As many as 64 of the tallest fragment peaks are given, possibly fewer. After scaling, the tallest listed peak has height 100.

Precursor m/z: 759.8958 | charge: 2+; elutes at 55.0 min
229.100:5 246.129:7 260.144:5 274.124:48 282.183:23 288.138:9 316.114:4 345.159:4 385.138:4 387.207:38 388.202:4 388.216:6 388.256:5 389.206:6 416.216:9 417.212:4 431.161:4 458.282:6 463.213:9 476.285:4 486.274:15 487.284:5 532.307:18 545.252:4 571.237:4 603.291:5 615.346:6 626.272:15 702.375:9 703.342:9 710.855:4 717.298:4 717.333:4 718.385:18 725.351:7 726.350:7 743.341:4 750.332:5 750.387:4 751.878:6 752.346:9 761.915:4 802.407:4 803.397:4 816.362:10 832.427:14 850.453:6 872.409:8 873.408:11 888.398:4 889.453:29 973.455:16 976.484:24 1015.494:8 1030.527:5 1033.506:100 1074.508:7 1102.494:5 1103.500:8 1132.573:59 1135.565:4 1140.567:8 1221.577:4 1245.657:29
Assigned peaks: 388.256 = y4, 532.307 = y6, 718.385 = y7, 832.427 = y8, 889.453 = y9, 976.484 = y10, 1033.506 = y11, 1132.573 = y12, 1245.657 = y13, 274.124 = b2, 387.207 = b3, 486.274 = b4, 1015.494 = y11-H2O, 246.129 = a2, 458.282 = a4, 260.144 = internal C(+71.04)I-CO, 288.138 = internal C(+71.04)I
Ranked matches: {"VC(+71.04)IVGSGNWGSAVAK": "99%"}
Mods: propionamide on C2 | Molecular formula: C66H107N19O20S | Intensity explained: 59% | Cleavages seen: 9 of 14 | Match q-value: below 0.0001 | Protein: Glycerol-3-phosphate dehydrogenase 1-like protein (GPD1L, Q8N335) | Order not fixed by the main ion series: V1-C2, G10-S11, A12-K15

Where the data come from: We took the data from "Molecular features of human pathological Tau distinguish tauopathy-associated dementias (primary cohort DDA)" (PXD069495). Taxon: Homo sapiens. Experimental condition: material: cerebral cortex; clinical group: Alzheimer disease; extract: sarkosyl-insoluble fraction. The digest was prepared with trypsin. The instrument in this experiment was timsTOF Pro.